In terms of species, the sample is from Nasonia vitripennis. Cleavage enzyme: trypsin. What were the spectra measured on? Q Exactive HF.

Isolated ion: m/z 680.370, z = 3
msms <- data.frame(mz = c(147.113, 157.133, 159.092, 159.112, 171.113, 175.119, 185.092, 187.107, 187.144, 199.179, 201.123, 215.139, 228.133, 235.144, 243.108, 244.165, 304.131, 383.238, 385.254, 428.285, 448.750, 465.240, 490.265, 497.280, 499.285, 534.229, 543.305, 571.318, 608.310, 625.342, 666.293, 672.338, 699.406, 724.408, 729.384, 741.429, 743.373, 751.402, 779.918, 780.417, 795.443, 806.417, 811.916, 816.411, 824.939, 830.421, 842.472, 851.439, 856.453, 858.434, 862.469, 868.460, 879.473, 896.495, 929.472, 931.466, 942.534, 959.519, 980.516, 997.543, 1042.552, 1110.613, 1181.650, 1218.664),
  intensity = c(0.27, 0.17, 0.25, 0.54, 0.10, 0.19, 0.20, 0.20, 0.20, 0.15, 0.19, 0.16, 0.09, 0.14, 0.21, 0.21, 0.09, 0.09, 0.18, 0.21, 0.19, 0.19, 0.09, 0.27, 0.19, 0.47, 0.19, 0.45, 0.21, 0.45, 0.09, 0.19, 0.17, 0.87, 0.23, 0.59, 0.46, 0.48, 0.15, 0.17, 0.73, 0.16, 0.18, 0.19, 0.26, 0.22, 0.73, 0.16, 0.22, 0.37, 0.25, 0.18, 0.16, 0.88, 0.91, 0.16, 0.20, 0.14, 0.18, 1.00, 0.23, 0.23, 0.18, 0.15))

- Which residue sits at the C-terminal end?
  Lysine (K).

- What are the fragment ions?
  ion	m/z
y_1	147.113
imm(W)	159.092
a_2	159.112
int AV	171.113
b_2	187.107
int LT-CO	187.144
int LT	215.139
int VQ	228.133
int QN	243.108
y_3	383.238
b_4	428.285
y_8++	448.750
b_8++	465.240
y_9-H2O++	490.265
y_4	497.280
b_5	543.305
y_5-NH3	608.310
y_5	625.342
y_6	724.408
b_6	729.384
y_7	795.443
y_14++	806.417
b_7	858.434
y_8-NH3	879.473
y_8	896.495
b_8	929.472
y_9-NH3	980.516
y_9	997.543
b_9	1042.552
y_10	1110.613
y_11	1181.650

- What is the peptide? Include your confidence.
  SVKIDWEALTTAVQNHVK (confident, 99%)

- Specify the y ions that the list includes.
  y1, y3, y4, y5, y6, y7, y8, y9, y10, y11 and y14.

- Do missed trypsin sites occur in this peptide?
  The chain stayed uncut after K3, which makes 1.